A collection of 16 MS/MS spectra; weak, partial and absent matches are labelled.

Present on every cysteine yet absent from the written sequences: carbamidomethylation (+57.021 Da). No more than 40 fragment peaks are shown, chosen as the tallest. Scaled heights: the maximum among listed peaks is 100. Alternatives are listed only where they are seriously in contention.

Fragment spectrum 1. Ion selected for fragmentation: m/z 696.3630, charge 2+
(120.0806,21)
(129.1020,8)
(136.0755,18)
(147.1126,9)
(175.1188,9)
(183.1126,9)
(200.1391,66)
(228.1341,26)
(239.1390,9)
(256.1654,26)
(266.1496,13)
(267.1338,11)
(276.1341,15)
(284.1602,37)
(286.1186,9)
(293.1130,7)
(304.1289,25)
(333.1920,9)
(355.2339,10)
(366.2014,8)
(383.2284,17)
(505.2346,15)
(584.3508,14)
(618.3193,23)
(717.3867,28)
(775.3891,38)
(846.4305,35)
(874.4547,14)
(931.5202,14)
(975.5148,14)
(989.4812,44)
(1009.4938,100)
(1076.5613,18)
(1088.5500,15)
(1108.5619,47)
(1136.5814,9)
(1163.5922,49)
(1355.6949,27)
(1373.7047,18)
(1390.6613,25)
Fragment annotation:
y_1 +R 175.12
y_4 +SEN 505.23
y_5 +I 618.32
y_6 +V 717.39
y_7 +E 846.43
y_8 +Y 1009.49
y_9 +V 1108.56
b_2 +[Acetyl]-QL 284.16
b_3 +V 383.23
b_2-H2O 266.15
b_2-NH3 267.13
b_3-NH3 366.20
a_2 256.17
a_3 355.23
internal YE 293.11
immonium Y 136.08
Potential peptides:
1) [Acetyl]-QLVYEVISENR	0.30
2) other	0.70

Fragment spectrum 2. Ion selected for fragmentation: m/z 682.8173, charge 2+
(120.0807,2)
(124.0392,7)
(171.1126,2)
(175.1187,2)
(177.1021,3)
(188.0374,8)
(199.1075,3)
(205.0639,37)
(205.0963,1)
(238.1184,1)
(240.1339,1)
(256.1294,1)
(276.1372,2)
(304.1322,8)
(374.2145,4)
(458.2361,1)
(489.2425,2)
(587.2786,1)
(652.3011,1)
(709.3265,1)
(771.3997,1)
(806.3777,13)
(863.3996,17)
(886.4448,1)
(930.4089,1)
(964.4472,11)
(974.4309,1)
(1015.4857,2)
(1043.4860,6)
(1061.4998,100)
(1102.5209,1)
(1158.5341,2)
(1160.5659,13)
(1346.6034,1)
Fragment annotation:
y_1 +R 175.12
y_3 +AQ 374.21
y_4 +D 489.24
y_5 +Y 652.30
y_6 +G 709.33
y_7 +P 806.38
y_8 +G 863.40
y_9 +T 964.45
Potential peptides:
1) [Delta:H(2)C(2)]-GMVSTGPGYDAQR	0.85
2) other	0.15
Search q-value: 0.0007 | Protein: Protein FLX-like 2 (LOC104228826, A0A1U7WZN3) | Position in protein: 327-339 | Order taken from the database: G1-S4, A11-Q12

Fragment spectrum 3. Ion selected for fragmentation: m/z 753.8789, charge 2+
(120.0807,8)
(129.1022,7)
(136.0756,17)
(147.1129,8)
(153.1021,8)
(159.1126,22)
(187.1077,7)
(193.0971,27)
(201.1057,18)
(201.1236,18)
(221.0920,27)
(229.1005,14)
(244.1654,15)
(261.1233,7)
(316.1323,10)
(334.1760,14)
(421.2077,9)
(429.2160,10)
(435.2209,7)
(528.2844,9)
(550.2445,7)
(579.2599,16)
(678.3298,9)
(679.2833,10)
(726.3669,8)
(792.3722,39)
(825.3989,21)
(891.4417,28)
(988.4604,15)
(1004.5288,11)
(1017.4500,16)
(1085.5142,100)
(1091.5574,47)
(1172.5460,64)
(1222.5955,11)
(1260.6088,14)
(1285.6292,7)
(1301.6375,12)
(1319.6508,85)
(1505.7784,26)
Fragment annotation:
y_1 +K 147.11
y_4 +SNS 435.22
y_5 +D 550.24
y_6 +E 679.28
y_7 +L 792.37
y_8 +V 891.44
y_9 +L 1004.53
y_10 +S 1091.56
y_11 +M 1222.60
y_12 +P 1319.65
b_2 +SV 187.11
y_1-H2O 129.10
y_12-H2O 1301.64
a_2 159.11
internal PMS 316.13
internal PMSL 429.22
internal PMSLV 528.28
Potential peptides:
1) SVPMSLVLEDSNSK isolated at M+1	0.99
Chemical formula: C63H108N16O24S | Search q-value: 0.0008 | Order taken from the database: S1-V2, S11-S13

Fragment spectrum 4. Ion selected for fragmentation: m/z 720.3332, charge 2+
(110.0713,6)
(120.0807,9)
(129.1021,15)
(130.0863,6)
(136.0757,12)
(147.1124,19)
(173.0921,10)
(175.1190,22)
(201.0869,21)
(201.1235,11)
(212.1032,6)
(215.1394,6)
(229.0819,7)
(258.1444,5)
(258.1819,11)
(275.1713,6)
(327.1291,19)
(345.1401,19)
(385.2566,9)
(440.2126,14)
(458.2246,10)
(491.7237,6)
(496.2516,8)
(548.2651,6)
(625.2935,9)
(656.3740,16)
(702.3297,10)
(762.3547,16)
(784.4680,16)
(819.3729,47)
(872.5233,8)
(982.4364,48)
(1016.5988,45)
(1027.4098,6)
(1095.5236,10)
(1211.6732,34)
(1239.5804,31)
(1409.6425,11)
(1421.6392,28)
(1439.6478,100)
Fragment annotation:
y_1 +R 175.12
y_4 +SFS 496.25
y_5 +E 625.29
y_6 +H 762.35
y_7 +G 819.37
y_8 +Y 982.44
y_8++ 491.72
y_9 +L 1095.52
y_9++ 548.27
y_11 +GS 1239.58
b_2 +[Delta:H(2)C(2)]-SS 201.09
b_4 +GS 345.14
b_5 +L 458.22
b_4-H2O 327.13
b_5-H2O 440.21
a_2 173.09
precursor 1439.65
internal SL 201.12
internal GSL 258.14
immonium H 110.07
immonium F 120.08
immonium Y 136.08
Potential peptides:
1) [Delta:H(2)C(2)]-SSGSLYGHESFSR	0.75
2) other	0.25

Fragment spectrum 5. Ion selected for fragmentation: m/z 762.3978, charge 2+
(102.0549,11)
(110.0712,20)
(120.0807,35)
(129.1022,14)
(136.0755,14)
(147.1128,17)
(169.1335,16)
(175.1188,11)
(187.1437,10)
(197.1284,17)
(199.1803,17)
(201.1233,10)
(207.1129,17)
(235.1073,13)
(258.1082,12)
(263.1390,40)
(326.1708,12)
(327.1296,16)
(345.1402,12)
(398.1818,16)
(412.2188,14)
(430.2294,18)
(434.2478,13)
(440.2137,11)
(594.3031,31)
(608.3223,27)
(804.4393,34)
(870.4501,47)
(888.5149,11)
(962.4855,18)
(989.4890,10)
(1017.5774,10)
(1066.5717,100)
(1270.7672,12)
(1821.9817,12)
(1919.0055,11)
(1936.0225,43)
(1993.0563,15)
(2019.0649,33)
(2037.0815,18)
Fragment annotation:
y_2 +PF 263.14
y_7 870.45
y_9 +PV 1066.57
b_3 +AGE 258.11
b_4 +S 345.14
b_4-H2O 327.13
b_5-H2O 440.21
internal PYH 398.18
internal PVPYH 594.30
internal PYHPI 608.32
immonium E 102.05
immonium H 110.07
immonium F 120.08
immonium Y 136.08
Potential peptides:
1) AGESLPVPYHPIPF	0.90
Chemical formula: C74H106N16O19 | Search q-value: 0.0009 | Cleavage: one end was not made by the enzyme | Order taken from the database: A1-E3, P6-V7, P8-I12, P13-F14

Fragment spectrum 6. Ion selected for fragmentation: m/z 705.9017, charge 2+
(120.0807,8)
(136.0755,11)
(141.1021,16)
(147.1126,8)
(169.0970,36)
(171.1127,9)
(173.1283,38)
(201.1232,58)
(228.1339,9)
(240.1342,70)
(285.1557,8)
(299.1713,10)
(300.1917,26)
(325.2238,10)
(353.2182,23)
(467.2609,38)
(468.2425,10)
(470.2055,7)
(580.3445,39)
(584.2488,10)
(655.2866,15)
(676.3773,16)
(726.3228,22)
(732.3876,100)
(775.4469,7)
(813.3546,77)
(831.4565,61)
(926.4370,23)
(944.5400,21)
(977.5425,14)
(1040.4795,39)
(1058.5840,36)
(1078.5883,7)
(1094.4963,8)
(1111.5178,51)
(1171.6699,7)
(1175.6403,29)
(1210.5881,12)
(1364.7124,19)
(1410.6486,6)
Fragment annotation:
y_1 +K 147.11
y_8 732.39
y_9 +V 831.46
y_10 +I 944.54
y_11 +N 1058.58
y_12 +L 1171.67
b_2 +[Delta:H(2)C(2)]-AA 169.10
b_3 +A 240.13
b_4 +L 353.22
b_5 +N 467.26
b_6 +I 580.34
y_2-NH3 201.12
b_13-H2O 1175.64
a_2 141.10
a_4 325.22
internal LN 228.13
internal ALN 299.17
Potential peptides:
1) [Delta:H(2)C(2)]-AAALNIVPTSTGAAK	0.90
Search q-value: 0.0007 | Order taken from the database: A1-A2, P8-A14

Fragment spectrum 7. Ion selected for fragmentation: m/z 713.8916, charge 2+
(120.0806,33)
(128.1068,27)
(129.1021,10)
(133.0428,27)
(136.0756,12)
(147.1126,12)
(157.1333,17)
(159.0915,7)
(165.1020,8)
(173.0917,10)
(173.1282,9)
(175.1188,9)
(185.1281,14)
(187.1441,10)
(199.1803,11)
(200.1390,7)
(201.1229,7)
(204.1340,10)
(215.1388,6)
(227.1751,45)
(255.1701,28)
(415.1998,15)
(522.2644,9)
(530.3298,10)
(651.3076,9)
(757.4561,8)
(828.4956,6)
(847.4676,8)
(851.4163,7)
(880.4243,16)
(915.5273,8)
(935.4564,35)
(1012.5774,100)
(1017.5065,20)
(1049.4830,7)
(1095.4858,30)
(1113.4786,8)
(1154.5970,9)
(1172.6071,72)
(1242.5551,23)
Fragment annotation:
y_1 +K 147.11
y_2 +G 204.13
y_6 530.33
y_8 +NI 757.46
y_9 +A 828.50
y_10 +S 915.53
y_11 +P 1012.58
y_12 +C 1172.61
b_2 +[Acetyl]-LV 255.17
b_3 +C 415.20
y_1-H2O 129.10
y_12-H2O 1154.60
b_8-NH3 880.42
a_1 128.11
a_2 227.18
immonium C(cam) 133.04
Potential peptides:
1) [Acetyl]-LVCPSANIGGVIGK	0.70
2) other	0.30

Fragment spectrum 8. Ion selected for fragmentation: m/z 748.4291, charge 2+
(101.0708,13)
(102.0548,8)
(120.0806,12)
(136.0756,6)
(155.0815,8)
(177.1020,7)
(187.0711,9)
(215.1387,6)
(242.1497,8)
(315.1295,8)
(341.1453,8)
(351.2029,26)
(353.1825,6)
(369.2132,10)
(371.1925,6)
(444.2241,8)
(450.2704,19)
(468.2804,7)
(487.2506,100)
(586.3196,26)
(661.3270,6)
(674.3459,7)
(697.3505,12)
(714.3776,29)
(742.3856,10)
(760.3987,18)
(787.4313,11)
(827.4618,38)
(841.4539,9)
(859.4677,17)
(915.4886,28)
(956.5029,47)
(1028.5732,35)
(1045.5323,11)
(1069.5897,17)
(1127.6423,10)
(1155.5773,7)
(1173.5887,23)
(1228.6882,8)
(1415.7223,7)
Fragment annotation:
y_6 674.35
y_7 +I 787.43
y_8 +Q 915.49
y_9 +I 1028.57
y_10 +V 1127.64
y_11 +T 1228.69
b_2 +[Delta:H(2)C(2)]-AG 155.08
b_4 +IT 369.21
b_5 +V 468.28
b_4-H2O 351.20
b_5-H2O 450.27
immonium Q 101.07
immonium E 102.05
Potential peptides:
1) [Delta:H(2)C(2)]-AGITVIQIDEAALR	0.75
2) other	0.25

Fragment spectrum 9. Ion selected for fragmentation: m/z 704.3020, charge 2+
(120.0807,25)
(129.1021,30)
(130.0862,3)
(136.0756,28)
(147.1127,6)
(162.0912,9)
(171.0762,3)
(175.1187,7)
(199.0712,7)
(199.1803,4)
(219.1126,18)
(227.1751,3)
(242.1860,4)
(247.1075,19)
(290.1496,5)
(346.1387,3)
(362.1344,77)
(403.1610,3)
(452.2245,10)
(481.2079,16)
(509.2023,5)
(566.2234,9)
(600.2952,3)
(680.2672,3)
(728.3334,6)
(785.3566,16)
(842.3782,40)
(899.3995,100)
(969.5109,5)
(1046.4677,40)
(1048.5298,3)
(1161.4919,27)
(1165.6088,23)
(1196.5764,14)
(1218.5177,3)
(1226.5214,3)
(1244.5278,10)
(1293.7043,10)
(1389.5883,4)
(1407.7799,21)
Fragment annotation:
y_1 +R 175.12
y_4 +GGY 452.22
y_6 +EF 728.33
y_7 +G 785.36
y_8 +G 842.38
y_9 +G 899.40
y_10 +F 1046.47
y_11 +D 1161.49
y_12 +G 1218.52
b_2 +[Delta:H(2)C(2)]-YG 247.11
b_3 +D 362.13
b_4 +F 509.20
b_5 +G 566.22
b_7 +GG 680.27
a_1 162.09
a_2 219.11
a_4 481.21
immonium F 120.08
immonium Y 136.08
Potential peptides:
1) [Delta:H(2)C(2)]-YGDFGGGEFGGYR	0.70
2) other	0.30

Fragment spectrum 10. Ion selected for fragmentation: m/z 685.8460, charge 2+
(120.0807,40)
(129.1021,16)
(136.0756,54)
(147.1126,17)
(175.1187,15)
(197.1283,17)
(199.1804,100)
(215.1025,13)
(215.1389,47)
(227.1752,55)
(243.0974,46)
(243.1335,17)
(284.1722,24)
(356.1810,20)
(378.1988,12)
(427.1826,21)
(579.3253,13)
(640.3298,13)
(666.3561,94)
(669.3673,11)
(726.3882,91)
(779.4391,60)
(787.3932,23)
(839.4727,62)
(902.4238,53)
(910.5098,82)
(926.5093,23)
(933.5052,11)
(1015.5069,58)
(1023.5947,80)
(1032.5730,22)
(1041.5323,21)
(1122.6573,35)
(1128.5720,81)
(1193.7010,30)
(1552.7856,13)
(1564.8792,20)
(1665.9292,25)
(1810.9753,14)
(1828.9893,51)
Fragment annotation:
y_1 +K 147.11
y_4 +SSG 378.20
y_6 +YV 640.33
y_7 +F 787.39
y_8 +D 902.42
y_9 +L 1015.51
b_2 +[Acetyl]-EA 243.10
b_3 +L 356.18
y_1-H2O 129.10
a_2 215.10
immonium F 120.08
immonium Y 136.08
Potential peptides:
1) [Acetyl]-EALLDFYVSSGK	0.85
2) other	0.15
Chemical formula: C63H95N13O21 | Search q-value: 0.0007 | Order taken from the database: E1-A2, Y7-V8, S9-G11

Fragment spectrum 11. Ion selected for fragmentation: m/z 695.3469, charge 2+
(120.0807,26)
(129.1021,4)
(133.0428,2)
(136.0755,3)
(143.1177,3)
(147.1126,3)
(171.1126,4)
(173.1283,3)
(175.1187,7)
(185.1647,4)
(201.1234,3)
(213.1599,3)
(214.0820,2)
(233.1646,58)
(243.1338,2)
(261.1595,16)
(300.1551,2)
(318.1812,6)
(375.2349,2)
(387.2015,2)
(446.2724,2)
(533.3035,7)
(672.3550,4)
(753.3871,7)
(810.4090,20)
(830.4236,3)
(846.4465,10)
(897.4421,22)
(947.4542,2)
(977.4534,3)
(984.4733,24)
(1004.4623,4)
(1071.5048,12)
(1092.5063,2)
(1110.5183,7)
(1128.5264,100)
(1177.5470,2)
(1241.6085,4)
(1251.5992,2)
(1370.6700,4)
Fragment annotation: none
Potential peptides: none found

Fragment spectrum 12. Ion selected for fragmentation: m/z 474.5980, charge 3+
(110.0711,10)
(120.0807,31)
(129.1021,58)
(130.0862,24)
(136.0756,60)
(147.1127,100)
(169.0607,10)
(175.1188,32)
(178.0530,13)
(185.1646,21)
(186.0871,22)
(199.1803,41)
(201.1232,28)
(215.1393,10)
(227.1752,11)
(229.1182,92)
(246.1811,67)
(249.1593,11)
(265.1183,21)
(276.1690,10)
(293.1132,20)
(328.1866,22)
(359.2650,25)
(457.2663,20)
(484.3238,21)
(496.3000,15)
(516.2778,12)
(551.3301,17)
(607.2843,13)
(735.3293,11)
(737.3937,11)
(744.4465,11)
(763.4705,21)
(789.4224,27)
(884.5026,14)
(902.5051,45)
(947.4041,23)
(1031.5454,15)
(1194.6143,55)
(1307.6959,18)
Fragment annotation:
y_1 +K 147.11
y_7 789.42
y_8 +L 902.51
y_9 +E 1031.55
y_9++ 516.28
y_10 +Y 1194.61
y_11 +L 1307.70
b_2 +IL 227.18
y_1-H2O 129.10
y_1-NH3 130.09
y_8-H2O 884.50
a_2 199.18
immonium Y 136.08
Potential peptides:
1) ILYELTSRPSNK isolated at M+1	0.99
Chemical formula: C63H105N17O20 | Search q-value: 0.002 | Order taken from the database: T6-N11

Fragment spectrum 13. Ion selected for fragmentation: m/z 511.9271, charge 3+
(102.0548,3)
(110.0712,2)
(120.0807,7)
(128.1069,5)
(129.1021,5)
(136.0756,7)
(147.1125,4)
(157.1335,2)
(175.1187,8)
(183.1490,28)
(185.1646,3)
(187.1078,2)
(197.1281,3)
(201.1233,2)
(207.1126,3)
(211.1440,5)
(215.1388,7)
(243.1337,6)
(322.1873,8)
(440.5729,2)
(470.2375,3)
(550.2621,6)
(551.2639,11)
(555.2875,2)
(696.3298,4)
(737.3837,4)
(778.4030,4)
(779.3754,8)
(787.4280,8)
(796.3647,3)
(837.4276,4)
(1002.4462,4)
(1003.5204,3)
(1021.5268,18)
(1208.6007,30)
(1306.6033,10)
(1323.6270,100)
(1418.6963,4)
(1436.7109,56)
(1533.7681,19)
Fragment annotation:
y_1 +R 175.12
y_2 +F 322.19
y_6 696.33
y_11 1208.60
y_12 +D 1323.63
y_13 +I 1436.71
b_2 +PI 211.14
y_12-NH3 1306.60
y_13-H2O 1418.70
a_2 183.15
precursor 1533.77
internal IS 201.12
internal EI-CO 215.14
internal EI 243.13
immonium E 102.05
immonium F 120.08
Potential peptides:
1) PIDGRGEISASEFR	0.80
2) other	0.20

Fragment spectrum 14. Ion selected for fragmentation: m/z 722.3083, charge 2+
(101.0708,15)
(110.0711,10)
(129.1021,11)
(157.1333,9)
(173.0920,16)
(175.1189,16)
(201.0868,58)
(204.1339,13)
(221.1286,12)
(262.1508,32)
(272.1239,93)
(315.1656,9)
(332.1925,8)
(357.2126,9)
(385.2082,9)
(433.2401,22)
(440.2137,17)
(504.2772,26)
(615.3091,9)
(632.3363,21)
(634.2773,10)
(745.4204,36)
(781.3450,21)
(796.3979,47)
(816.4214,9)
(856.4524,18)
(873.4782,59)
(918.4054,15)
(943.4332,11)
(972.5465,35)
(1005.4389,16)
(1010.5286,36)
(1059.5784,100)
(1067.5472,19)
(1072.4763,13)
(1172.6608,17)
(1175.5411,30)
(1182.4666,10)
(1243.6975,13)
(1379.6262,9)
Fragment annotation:
y_1 +R 175.12
y_6 796.40
y_7 +M[Oxidation] 943.43
y_8 +E 1072.48
Potential peptides:
1) ENGAEM[Oxidation]PDYFVR	0.65
2) other	0.35

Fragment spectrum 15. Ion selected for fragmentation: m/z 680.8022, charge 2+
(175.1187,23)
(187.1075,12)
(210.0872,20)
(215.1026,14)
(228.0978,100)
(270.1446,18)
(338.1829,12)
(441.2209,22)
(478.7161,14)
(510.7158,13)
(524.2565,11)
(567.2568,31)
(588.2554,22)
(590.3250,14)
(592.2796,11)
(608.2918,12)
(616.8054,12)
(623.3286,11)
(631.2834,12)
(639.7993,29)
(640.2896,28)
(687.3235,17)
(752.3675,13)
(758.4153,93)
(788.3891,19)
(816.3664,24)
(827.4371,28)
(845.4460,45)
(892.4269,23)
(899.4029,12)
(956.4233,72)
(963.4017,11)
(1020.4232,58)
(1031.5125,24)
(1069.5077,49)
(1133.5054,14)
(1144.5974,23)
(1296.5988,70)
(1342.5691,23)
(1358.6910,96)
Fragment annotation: none
Potential peptides: unassigned

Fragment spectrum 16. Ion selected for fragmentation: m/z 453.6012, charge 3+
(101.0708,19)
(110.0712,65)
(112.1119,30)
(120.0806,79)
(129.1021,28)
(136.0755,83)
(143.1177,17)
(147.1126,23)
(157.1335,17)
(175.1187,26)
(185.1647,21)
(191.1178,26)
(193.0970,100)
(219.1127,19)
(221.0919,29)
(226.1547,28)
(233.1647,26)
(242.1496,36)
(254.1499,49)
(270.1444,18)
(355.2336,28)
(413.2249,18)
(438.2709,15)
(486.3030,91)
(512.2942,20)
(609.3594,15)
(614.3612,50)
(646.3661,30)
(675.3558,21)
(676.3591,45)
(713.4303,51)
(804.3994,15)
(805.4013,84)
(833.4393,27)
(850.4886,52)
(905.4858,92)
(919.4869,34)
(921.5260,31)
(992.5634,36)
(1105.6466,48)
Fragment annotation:
y_1 +R 175.12
y_4 +PIT 486.30
y_5 +Q 614.36
y_6 +V 713.43
y_7 +H 850.49
y_8 +A 921.53
y_9 +A 992.56
y_10 +L 1105.65
b_2 +[Delta:H(2)C(2)]-LN 254.15
b_4 +LA 438.27
b_6 +AH 646.37
a_1 112.11
a_2 226.15
immonium Q 101.07
immonium H 110.07
Potential peptides:
1) [Delta:H(2)C(2)]-LNLAAHVQPITR	0.80
2) other	0.20

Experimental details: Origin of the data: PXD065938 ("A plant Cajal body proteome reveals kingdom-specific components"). Sample source (organism): Nicotiana benthamiana. Enzyme: trypsin. Charge deconvolution was applied to those fragments whose charge was readable.